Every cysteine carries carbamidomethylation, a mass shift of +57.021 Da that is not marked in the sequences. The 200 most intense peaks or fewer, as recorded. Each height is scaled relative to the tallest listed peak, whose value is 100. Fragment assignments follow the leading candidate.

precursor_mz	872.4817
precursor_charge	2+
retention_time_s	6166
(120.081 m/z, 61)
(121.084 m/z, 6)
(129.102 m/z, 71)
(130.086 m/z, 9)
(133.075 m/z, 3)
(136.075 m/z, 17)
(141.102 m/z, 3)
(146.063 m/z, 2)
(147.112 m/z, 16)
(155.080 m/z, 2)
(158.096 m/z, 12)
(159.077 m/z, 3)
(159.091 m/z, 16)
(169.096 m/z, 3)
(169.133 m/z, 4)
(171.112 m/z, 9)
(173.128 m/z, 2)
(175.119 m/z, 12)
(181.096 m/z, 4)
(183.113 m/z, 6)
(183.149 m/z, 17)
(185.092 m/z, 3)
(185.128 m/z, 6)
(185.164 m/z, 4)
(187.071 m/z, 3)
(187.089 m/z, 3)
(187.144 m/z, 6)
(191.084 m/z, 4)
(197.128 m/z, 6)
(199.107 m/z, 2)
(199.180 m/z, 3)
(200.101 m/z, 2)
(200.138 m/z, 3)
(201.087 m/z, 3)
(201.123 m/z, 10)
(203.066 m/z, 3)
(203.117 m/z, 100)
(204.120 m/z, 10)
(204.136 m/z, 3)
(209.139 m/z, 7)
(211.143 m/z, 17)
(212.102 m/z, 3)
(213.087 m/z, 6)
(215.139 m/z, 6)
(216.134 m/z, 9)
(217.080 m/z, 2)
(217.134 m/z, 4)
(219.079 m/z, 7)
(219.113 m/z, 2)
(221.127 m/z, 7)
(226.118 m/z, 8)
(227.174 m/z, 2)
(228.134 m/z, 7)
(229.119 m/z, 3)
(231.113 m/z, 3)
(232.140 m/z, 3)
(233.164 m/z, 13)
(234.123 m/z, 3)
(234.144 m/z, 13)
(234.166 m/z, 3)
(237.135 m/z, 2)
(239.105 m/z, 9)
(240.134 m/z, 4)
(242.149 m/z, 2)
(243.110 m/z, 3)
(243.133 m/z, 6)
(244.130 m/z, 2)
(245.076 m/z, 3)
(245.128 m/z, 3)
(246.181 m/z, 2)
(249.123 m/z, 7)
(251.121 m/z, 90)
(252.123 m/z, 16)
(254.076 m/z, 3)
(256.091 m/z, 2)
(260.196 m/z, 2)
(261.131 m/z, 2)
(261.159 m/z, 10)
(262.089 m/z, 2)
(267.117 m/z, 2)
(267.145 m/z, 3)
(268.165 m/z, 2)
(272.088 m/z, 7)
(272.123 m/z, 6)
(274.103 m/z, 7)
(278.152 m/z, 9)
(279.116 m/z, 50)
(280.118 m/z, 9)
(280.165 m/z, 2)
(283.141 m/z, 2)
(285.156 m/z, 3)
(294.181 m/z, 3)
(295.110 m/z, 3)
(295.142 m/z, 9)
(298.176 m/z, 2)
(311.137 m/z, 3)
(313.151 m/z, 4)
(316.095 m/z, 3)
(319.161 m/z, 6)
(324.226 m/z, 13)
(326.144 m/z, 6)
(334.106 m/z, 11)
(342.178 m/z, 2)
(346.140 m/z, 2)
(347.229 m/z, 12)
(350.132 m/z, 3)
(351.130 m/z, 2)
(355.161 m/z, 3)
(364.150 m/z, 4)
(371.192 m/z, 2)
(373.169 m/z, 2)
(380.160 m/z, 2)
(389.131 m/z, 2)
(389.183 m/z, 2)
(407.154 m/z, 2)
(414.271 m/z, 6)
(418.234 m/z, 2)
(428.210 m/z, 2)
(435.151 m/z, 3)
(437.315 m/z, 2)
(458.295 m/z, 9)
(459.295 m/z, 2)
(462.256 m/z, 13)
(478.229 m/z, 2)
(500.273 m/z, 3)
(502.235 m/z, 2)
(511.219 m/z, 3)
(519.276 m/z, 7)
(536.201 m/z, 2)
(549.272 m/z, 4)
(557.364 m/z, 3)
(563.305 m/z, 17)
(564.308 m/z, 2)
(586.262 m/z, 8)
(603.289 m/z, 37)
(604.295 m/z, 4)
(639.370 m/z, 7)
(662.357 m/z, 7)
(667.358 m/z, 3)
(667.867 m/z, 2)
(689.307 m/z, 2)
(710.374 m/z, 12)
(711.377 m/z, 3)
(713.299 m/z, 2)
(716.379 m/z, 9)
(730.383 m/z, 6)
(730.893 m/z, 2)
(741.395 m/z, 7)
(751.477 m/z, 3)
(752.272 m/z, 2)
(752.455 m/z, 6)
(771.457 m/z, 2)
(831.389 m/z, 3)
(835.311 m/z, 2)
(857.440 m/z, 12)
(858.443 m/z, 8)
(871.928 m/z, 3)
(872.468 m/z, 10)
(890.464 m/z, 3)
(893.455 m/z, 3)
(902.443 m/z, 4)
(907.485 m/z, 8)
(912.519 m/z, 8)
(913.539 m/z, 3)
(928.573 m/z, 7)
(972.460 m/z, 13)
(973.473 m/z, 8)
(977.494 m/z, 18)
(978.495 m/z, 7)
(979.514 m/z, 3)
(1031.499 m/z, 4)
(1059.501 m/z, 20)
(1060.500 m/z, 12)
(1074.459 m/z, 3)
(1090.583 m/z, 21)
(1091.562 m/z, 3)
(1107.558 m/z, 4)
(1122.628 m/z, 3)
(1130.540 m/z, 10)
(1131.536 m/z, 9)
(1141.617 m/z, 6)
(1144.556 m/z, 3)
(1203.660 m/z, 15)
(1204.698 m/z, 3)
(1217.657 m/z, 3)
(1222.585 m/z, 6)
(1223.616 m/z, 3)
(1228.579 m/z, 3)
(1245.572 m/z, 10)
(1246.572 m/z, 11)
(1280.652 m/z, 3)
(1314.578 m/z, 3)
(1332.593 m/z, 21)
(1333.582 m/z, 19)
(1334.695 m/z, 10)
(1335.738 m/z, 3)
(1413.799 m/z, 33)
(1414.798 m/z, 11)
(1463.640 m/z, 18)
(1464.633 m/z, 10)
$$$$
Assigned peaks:
147.112,y1
278.152,y2
478.229,y4
549.272,y5
662.357,y6
890.464,y8
977.494,y9
1090.583,y10
1203.660,y11
1413.799,y13
771.457,y14(2+)
203.066,b2
428.210,b4
129.102,y1-H2O
130.086,y1-NH3
389.183,y3-H2O
313.151,b3-H2O
978.495,y9 isotope
1414.798,y13 isotope
Sequence: DSKPILISDLLAAEMK - 0.90
Monoisotopic mass: 1742.9488 Da
Mass error: +0.0 ppm
Matched intensity: 15%
Bonds covered: 12 of 15
Source protein: Glycerol-3-phosphate dehydrogenase [NAD(+)] (PANT1444_LOCUS14174, A0A7S0EYM2)
Location: 152-167
Observed mass: 1742.949 Da
Likely also present: FMMSDASDFFTDLSK (2+), giving y2 234.144, b2 279.116, y3 347.229, y4 462.256, y5 563.305, y6 710.374, y7 857.440, y8 972.460, y9 1059.501, y10 1130.540, y12 1332.593, y13 1463.640

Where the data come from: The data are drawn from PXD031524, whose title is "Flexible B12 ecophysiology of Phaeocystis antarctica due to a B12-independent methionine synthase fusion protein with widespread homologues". The origin of the sample is Phaeocystis antarctica. Tryptic digests of culture proteins; trap and C18 reverse-phase nano-LC (140 min gradient) on a Q Exactive Orbitrap, data-dependent top-10 MS2, label-free. Digestion of the proteins employed trypsin. Data were collected on Q Exactive.